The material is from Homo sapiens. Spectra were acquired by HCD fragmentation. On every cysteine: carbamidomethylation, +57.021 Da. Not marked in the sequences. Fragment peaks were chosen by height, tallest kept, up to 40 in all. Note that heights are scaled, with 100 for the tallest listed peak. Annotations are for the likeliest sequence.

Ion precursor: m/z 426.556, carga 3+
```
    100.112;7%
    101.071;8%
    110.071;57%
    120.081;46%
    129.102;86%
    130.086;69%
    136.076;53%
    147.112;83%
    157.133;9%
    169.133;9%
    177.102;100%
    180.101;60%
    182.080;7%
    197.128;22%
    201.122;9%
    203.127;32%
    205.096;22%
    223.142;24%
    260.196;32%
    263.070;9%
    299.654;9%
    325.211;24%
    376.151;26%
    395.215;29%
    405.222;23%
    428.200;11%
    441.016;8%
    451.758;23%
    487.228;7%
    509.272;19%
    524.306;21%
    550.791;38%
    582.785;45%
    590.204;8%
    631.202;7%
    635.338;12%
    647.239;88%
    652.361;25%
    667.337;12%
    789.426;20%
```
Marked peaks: imm Q 101.071 | imm H 110.071 | y1-H2O 129.102 | y1-NH3 130.086 | imm Y 136.076 | y1 147.112 | b2-CH4SO 197.128 | y2 260.196 | int. M[+15.9949]D 263.070 | b3 376.151 | y6++ 395.215 | parent-CH4SO+++ 405.222 | b7++ 428.200 | y7++ 451.758 | y8++ 509.272 | y4 524.306 | y9-CH4SO++ 550.791 | y9++ 582.785 | y5-NH3 635.338 | y5 652.361 | y6 789.426
Best hit: LM[+15.9949]DLHQTYLK (confidence 0.99)
PTMs: oxidation on M2
Theoretical neutral mass: 1276.6486 Da
Bond coverage: 9 of 9
Source protein: Cyclin-A2 (CCNA2, P20248)
Protein positions: 391-400
Species: Homo sapiens
Precursor neutral mass: 1276.646 Da